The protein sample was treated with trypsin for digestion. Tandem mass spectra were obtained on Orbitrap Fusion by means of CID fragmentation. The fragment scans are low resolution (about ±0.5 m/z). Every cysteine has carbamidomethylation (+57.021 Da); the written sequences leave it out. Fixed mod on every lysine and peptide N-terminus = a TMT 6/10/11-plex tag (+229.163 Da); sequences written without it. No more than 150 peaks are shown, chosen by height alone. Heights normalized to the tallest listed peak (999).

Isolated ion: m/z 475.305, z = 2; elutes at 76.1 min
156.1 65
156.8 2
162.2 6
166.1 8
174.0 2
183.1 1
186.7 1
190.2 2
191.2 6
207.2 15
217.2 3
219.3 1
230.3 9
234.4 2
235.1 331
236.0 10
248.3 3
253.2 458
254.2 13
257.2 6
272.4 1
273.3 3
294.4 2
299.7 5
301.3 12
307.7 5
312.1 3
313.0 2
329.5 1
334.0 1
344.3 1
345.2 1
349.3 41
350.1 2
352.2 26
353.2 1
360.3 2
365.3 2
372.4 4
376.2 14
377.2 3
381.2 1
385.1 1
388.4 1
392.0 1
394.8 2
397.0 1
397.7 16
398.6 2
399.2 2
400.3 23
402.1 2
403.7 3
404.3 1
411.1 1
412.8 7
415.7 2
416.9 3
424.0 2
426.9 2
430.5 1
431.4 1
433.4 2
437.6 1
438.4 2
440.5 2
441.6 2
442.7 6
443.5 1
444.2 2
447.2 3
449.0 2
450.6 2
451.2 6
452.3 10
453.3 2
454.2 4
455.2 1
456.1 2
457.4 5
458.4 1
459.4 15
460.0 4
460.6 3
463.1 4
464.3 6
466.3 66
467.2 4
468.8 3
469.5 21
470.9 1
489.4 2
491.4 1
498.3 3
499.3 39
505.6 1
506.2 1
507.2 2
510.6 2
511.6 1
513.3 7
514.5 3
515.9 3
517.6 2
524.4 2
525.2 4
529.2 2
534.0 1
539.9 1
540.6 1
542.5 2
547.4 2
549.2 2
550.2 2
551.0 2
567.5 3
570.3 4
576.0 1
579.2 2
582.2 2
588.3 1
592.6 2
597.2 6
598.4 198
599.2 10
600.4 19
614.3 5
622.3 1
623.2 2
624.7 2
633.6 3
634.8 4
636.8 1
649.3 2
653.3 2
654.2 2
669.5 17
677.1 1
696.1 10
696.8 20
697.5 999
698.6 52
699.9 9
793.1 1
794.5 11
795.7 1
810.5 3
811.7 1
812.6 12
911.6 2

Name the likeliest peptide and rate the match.
AVVVVPH
Estimated probability: 99%
Competing matches: none in contention

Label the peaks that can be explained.
mz,ion
697.5,b5
253.2,y2
235.1,y2-H2O
598.4,b4
466.3,precursor-H2O 2+
156.1,y1
698.6,b5 isotope
499.3,b3
352.2,y3
400.3,b2
599.2,b4 isotope
353.2,y3 isotope

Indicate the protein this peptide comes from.
V-type proton ATPase subunit C (PAPYR_2569, A0ABQ8USQ3), residues 310 to 316.

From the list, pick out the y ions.
y1, y2 and y3.

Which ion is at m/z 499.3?
What appears at m/z 499.3 is b3, namely the first 3 residues (AVV), charge 1+.